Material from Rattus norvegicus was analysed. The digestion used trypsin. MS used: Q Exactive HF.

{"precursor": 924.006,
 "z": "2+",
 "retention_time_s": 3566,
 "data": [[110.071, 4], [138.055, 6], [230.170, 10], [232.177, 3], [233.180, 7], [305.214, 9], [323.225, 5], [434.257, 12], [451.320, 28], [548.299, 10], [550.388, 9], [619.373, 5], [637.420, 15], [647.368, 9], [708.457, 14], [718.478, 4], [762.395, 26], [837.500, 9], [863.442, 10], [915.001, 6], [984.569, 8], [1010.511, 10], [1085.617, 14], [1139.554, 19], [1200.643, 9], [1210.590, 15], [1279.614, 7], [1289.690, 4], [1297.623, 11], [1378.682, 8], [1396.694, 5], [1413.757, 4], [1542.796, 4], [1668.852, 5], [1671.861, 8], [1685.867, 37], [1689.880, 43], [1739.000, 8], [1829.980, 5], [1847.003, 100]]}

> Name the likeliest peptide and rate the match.
[+304.2071]-ENVDTFEASVK[+304.2071]
Est. probability: 0.99

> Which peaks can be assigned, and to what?
305.214  whole tag
434.257  b1
451.320  y1
548.299  b2
550.388  y2
619.373  a3
637.420  y3
647.368  b3
708.457  y4
762.395  b4
837.500  y5
863.442  b5
915.001  p-H2O++
984.569  y6
1010.511  b6
1085.617  y7
1139.554  b7
1200.643  y8
1210.590  b8
1279.614  b9-H2O
1297.623  b9
1378.682  b10-H2O
1396.694  b10
1413.757  y10
1847.003  p

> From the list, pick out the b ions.
b1, b2, b3, b4, b5, b6, b7, b8, b9 and b10.